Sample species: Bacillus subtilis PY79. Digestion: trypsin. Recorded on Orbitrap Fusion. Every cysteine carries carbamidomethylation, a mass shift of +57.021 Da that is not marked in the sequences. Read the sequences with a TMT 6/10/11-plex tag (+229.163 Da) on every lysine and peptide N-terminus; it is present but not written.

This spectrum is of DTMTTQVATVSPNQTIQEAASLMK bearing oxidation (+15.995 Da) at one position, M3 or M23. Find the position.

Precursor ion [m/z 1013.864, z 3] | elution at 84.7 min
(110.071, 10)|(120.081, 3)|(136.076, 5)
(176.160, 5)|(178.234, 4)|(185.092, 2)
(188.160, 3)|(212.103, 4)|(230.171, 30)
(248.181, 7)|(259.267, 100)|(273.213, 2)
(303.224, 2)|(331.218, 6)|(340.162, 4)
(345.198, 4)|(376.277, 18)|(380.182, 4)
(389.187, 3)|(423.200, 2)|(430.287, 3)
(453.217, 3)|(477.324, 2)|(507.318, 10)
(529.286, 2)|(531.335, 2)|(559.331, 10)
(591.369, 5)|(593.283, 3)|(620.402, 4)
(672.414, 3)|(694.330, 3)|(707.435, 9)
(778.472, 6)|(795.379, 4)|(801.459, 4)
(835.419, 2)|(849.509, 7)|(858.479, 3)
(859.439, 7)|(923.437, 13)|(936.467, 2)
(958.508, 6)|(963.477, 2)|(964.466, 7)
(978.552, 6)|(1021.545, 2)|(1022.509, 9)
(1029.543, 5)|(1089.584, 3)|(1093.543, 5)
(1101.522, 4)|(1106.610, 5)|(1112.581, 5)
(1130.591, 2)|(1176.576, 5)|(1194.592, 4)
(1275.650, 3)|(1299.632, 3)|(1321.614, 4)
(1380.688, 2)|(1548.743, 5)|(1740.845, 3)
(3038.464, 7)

The modified site is M3, giving DTM(+15.99)TTQVATVSPNQTIQEAASLMK. Placement on M3 fits y2 at 507.318, b6 at 923.437 and b7 at 1022.509; placement on M23 does not.

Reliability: 0.99
Identified fragments:
- intact tag, 230.171
- y1, 376.277
- b6, 923.437
- y2, 507.318
- b7, 1022.509
- y4, 707.435
- b6-CH4SO, 859.439
- y6, 849.509
- y5, 778.472
- b7-CH4SO, 958.508
- y7, 978.552
- b8, 1093.543
- b9-H2O, 1176.576
- y8, 1106.610
- b8-CH4SO, 1029.543
- b1, 345.198
- y3, 620.402
- PNQ internal, 340.162
- b9, 1194.592
- b5, 795.379
- y8-NH3, 1089.584
- b3, 593.283
- b4, 694.330
- b10-H2O, 1275.650
- b9-CH4SO, 1130.591
- b11, 1380.688
- b3-CH4SO, 529.286